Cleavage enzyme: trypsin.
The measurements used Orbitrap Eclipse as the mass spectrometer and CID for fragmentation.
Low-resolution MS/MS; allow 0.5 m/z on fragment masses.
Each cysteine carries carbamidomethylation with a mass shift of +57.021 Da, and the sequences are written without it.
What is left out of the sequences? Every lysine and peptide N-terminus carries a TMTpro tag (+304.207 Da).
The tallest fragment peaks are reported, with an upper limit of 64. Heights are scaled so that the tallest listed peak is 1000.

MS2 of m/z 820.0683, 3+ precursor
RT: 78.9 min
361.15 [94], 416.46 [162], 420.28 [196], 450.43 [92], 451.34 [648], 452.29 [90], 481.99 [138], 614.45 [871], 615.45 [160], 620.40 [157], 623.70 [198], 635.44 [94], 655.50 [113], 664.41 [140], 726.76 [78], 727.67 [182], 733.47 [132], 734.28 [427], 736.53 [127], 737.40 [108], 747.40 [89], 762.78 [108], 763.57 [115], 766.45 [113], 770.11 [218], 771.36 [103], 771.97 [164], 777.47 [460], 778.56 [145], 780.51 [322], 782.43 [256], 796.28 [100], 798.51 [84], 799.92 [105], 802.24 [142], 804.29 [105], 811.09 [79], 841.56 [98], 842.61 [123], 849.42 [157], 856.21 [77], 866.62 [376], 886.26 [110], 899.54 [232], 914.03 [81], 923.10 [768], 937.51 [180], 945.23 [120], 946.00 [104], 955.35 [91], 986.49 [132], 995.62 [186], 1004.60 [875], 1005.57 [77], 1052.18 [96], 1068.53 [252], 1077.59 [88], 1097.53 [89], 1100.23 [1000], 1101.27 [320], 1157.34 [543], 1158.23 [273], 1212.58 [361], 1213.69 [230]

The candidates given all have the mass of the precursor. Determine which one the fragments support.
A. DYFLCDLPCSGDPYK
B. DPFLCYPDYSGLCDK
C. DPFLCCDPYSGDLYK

Answer: C

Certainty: almost certain, 99%
Peak identities: b1 420.28 | y5++ 450.43 | y1 451.34 | y1 13C 452.29 | y2 614.45 | y2 13C 615.45 | b8++ 655.50 | b3 664.41 | b4 777.47 | b4 13C 778.56 | b10++ 780.51 | b11-H2O++ 799.92 | y11++ 841.56 | y4 842.61 | b12++ 866.62 | y5 899.54 | b13-H2O++ 914.03 | b13++ 923.10 | b5 937.51 | y6 986.49 | b14-H2O++ 995.62 | b14++ 1004.60 | b6 1097.53 | b7 1212.58 | b7 13C 1213.69